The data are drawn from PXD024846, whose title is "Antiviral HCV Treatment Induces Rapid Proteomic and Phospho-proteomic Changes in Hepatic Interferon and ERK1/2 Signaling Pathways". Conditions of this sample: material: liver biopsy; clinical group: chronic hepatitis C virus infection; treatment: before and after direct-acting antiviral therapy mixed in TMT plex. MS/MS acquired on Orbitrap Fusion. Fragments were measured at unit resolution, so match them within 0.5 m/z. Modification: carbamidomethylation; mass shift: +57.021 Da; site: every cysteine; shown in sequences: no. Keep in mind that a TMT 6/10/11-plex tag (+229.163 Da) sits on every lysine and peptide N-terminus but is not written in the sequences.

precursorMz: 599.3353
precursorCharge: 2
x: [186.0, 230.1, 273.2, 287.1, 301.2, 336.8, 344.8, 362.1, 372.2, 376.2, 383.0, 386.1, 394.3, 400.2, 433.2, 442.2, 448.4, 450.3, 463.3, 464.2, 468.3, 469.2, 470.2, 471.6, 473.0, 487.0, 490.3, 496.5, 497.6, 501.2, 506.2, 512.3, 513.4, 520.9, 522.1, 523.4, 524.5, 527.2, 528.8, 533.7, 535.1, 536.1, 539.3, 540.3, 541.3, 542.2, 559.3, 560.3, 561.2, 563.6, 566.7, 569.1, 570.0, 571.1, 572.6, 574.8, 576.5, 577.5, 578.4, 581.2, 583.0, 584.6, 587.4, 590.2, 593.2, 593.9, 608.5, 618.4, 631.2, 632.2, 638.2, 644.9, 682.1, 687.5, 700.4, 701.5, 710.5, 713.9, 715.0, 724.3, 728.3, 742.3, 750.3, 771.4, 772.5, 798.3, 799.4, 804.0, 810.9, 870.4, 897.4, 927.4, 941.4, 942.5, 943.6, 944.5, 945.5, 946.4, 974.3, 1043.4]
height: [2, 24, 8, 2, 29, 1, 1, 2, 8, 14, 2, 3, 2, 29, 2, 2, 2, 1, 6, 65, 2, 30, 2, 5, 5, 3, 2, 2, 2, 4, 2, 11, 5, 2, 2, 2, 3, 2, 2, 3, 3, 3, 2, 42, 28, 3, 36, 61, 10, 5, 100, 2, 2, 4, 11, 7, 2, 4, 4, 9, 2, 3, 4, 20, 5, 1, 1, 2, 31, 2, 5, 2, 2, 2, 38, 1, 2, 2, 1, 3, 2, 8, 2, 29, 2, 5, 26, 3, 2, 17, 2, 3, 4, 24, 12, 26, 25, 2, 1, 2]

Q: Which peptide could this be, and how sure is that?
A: AVS[Phospho]APSK
Conf.: secure, 99%
Also possible: n/a

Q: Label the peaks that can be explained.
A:
376.2  y1
463.3  y2
560.3  y3
631.2  y4
798.3  y5
301.2  b1
638.2  b4
700.4  y5-H3PO4
799.4  y6-H3PO4
469.2  b3-H3PO4
540.3  b4-H3PO4
724.3  b6-H3PO4
273.2  a1
372.2  a2
539.3  a3
590.2  precursor-H2O^2+
470.2  b3-H3PO4 M+1
561.2  y3 M+1
632.2  y4 M+1
701.5  y5-H3PO4 M+1

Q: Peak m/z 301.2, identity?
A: m/z 301.2 = b1; the first residue (A), charge 1+.

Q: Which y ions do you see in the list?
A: y1, y2, y3, y4 and y5.

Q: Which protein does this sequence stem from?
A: Rho guanine nucleotide exchange factor TIAM1 (TIAM1, Q13009), residues 1435 to 1441.

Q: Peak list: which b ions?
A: b1 and b4.